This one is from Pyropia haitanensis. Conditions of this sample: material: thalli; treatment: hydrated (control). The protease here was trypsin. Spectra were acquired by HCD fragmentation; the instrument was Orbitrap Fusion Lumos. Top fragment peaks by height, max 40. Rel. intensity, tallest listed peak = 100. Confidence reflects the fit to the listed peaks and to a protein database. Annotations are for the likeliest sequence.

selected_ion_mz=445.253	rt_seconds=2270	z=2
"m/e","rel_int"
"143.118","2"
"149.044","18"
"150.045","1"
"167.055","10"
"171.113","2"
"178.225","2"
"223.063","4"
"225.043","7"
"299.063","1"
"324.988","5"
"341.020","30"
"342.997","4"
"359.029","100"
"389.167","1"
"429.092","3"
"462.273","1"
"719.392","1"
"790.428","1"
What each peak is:
143.118 → a2
171.113 → b2
719.392 → y6
790.428 → y7
462.273 → y4
Rank 1: VAAWMALK - fairly confident
Modified residues: none; Formula: C42H68N10O9S; Calculated monoisotopic mass: 888.4891 Da; Intensity explained: 4%; Cleavages seen: 3 of 7; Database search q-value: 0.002; Protein: Uncharacterized protein (I4F81_001068, A0ACC3BLU4); Observed mass: 888.491 Da